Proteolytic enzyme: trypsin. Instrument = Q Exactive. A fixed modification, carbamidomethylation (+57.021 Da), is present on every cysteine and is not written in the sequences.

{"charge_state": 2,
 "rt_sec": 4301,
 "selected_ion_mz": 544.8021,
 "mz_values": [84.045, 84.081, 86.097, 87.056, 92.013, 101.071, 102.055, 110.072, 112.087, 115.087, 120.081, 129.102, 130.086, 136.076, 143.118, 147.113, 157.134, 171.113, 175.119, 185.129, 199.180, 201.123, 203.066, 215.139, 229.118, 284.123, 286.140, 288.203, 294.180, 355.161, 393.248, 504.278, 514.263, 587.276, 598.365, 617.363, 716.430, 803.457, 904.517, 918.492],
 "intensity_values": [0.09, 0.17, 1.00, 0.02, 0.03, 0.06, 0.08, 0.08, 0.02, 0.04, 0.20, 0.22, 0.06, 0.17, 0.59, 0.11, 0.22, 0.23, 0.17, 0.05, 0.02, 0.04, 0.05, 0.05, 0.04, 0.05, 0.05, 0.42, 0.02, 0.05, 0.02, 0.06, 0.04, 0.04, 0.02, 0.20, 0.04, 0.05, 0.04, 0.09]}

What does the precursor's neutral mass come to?
Computed: 1087.590 Da. Method: (m/z − 1.00728) × 2.

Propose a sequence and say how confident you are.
{"GIDSVLTDIR": 0.99}

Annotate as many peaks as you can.
175.119 is y1 | 288.203 is y2 | 504.278 is y4 | 617.363 is y5 | 716.430 is y6 | 803.457 is y7 | 918.492 is y8 | 171.113 is b2 | 286.140 is b3 | 355.161 is b4-H2O | 143.118 is a2 | 201.123 is int(ID-CO) | 203.066 is int(DS) | 215.139 is int(LT) | 229.118 is int(ID) | 86.097 is Imm-L/I | 112.087 is Imm-R-NH3